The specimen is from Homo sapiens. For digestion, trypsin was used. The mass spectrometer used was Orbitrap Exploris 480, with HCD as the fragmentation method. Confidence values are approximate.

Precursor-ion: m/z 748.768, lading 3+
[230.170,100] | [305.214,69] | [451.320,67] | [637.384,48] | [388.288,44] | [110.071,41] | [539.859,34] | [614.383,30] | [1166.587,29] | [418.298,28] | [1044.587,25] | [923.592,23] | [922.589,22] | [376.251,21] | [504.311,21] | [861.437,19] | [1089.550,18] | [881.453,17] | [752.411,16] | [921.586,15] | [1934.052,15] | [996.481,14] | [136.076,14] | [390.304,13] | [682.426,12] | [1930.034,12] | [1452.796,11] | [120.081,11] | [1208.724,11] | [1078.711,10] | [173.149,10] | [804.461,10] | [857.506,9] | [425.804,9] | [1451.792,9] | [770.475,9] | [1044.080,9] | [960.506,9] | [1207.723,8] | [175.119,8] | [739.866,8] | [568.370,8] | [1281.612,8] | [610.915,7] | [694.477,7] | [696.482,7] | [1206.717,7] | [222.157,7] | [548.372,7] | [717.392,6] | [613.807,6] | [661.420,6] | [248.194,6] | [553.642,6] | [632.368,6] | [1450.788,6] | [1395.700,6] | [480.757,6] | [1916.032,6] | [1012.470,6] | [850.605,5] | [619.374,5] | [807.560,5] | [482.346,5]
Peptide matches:
1) [+304.2071]-LK[+304.2071]LDGLDEDGEK[+304.2071] (confidence 99%)
Theoretical neutral mass: 2243.2831 Da
Intensity explained: 39%
From protein: Alpha-2-macroglobulin receptor-associated protein (LRPAP1, P30533)
Residues: 96-107
Peak identities:
cleaved tag: 305.214
a1: 390.304
b1: 418.298
b2(2+): 425.804
y1: 451.320
b3(2+): 482.346
b4(2+): 539.859
b5(2+): 568.370
y3-H2O: 619.374
y3: 637.384
internal K[+304.2071]LD: 661.420
b7(2+): 682.426
y4: 752.411
b9(2+): 804.461
b2: 850.605
y5: 881.453
y6: 996.481
b4: 1078.711
y8: 1166.587
y9: 1281.612